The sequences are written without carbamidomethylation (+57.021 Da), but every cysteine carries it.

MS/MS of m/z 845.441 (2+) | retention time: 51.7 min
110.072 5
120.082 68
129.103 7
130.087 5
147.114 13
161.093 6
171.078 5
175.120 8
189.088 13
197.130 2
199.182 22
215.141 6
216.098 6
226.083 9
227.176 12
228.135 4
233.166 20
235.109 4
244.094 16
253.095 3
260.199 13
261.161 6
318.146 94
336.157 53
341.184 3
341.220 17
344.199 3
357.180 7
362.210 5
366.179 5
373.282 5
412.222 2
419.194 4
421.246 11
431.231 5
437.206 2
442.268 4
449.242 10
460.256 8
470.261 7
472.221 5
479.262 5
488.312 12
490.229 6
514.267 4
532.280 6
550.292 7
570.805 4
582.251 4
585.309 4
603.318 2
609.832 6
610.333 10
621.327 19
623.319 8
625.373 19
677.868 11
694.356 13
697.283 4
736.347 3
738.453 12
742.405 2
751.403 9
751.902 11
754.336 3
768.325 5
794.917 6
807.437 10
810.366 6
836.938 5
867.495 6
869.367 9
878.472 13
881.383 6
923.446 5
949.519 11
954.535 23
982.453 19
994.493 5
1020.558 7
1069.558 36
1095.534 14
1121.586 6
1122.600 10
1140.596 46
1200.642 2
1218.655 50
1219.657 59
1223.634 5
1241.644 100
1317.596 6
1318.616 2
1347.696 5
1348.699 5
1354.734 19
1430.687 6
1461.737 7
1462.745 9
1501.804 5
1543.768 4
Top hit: TSFITADSELHDIIK 99%
Modified residues: none
Molecular formula: C75H120N18O26
Calculated monoisotopic mass: 1688.8621 Da
Bond coverage: 14 of 14
Protein: Probable methyltransferase-like protein 25 (METTL25, Q8N6Q8)
Residues: 360-374
Measured neutral mass: 1688.867 Da
Residues whose order the peaks leave open: none
Explained peaks:
- 147.11: y1 +K
- 260.20: y2 +I
- 373.28: y3 +I
- 488.31: y4 +D
- 625.37: y5 +H
- 738.45: y6 +L
- 867.50: y7 +E
- 954.54: y8 +S
- 1069.56: y9 +D
- 1140.60: y10 +A
- 570.81: y10^2
- 1241.64: y11 +T
- 1354.73: y12 +I
- 677.87: y12^2
- 1501.80: y13 +F
- 751.40: y13^2
- 794.92: y14^2 +S
- 189.09: b2 +TS
- 336.16: b3 +F
- 449.24: b4 +I
- 550.29: b5 +T
- 621.33: b6 +A
- 736.35: b7 +D
- 1317.60: b12
- 1430.69: b13 +I
- 1543.77: b14 +I
- 129.10: y1-H2O
- 130.09: y1-NH3
- 1122.60: y10-H2O
- 1223.63: y11-H2O
- 742.41: y13-H2O^2
- 171.08: b2-H2O
- 318.15: b3-H2O
- 431.23: b4-H2O
- 532.28: b5-H2O
- 603.32: b6-H2O
- 161.09: a2
- 421.25: a4
- 836.94: prec-NH3^2
- 197.13: int(IT-H2O)
- 199.18: int(II-CO)
- 215.14: int(IT)
- 227.18: int(II)
- 233.17: int(FI-CO)
- 235.11: int(SF)
- 253.10: int(HD)
- 261.16: int(FI)
- 344.20: int(FIT-H2O)
- 362.21: int(FIT)
- 366.18: int(LHD)
- 479.26: int(LHDI)
- 110.07: imm(H)
- 120.08: imm(F)
- 751.90: y13^2+i

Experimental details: The sample under study is from Homo sapiens. Fragmentation technique: HCD.